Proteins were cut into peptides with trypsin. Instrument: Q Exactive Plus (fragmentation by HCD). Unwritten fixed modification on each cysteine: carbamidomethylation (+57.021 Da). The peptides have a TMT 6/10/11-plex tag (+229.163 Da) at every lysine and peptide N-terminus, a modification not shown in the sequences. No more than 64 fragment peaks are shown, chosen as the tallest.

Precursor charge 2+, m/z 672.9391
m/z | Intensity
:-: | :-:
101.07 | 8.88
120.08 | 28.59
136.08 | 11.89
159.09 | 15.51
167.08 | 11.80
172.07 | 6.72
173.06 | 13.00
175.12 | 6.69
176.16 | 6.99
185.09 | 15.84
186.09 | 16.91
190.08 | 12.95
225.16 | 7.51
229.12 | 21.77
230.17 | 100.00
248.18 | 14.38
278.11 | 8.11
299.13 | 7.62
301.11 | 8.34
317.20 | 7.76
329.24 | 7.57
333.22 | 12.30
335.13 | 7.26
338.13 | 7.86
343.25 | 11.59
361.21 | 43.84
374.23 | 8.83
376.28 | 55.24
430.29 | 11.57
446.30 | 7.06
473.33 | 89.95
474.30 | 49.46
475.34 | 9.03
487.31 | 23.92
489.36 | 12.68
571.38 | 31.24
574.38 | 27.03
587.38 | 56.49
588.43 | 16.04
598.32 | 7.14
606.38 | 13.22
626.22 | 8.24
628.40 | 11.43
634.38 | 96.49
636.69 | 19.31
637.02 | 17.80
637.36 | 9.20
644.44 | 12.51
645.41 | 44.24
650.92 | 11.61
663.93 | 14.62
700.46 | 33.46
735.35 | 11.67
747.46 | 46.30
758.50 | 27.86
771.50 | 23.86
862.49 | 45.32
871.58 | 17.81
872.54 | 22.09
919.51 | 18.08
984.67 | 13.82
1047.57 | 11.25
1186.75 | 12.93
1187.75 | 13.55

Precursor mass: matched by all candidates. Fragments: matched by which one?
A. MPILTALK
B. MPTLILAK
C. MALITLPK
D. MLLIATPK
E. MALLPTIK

Answer: D

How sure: 99%
Annotation:
376.28 → y1
473.33 → y2
574.38 → y3
645.41 → y4
758.50 → y5
871.58 → y6
984.67 → y7
361.21 → b1
474.30 → b2
587.38 → b3
700.46 → b4
771.50 → b5
872.54 → b6
333.22 → a1
446.30 → a2
663.93 → prec-H2O²⁺
230.17 → cleaved tag